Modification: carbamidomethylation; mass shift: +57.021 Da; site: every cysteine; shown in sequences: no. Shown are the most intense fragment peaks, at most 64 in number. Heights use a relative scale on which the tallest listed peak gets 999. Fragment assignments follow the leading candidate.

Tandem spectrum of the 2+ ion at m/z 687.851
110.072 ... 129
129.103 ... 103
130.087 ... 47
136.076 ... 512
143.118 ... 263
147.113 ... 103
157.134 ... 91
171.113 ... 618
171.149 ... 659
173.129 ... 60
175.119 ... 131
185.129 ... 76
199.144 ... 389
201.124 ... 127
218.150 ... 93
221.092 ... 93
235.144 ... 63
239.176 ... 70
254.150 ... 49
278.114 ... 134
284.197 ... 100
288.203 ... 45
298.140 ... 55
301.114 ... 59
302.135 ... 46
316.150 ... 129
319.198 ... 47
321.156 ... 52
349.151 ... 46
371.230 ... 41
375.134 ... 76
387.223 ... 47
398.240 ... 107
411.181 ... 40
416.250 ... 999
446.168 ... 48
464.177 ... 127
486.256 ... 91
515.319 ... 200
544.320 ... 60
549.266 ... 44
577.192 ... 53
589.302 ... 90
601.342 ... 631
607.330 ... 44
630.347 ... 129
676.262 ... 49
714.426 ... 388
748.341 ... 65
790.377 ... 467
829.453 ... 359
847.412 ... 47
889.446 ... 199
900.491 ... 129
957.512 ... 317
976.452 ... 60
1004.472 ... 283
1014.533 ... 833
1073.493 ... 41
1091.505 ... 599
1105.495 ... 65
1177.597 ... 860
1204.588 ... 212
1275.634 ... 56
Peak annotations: 147.113 (y1), 218.150 (y2), 319.198 (y3), 416.250 (y4), 515.319 (y5), 630.347 (y6), 790.377 (y7), 889.446 (y8), 1004.472 (y9), 1091.505 (y10), 1204.588 (y11), 1275.634 (y12), 171.113 (b2), 284.197 (b3), 371.230 (b4), 486.256 (b5), 129.103 (y1-H2O), 130.087 (y1-NH3), 201.124 (y2-NH3), 398.240 (y4-H2O), 1073.493 (y10-H2O), 143.118 (a2), 298.140 (internal LSD-H2O), 302.135 (internal SDV), 316.150 (internal LSD), 375.134 (internal DVC)
Best hit: VALSDVCDVPTAK
Probability correct: 0.99
Alternative assignments: nothing close
Elemental formula: C58H99N15O21S; Theoretical neutral mass: 1373.6861 Da; Explained intensity: 43%; Bond coverage: 12 of 12; Species: Homo sapiens; Observed mass: 1373.687 Da; Order not shown by the fragments: none
Likely interfering peptide: VVYGGADIGQQIR, charge 2, m/z 688.37; its peaks: 175.119 (y1), 199.144 (b2), 288.203 (y2), 544.320 (y4), 601.342 (y5), 714.426 (y6), 829.453 (y7), 900.491 (y8), 957.512 (y9), 1014.533 (y10), 1177.597 (y11)

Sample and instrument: The sample is from Homo sapiens. Fragment ions were generated by HCD.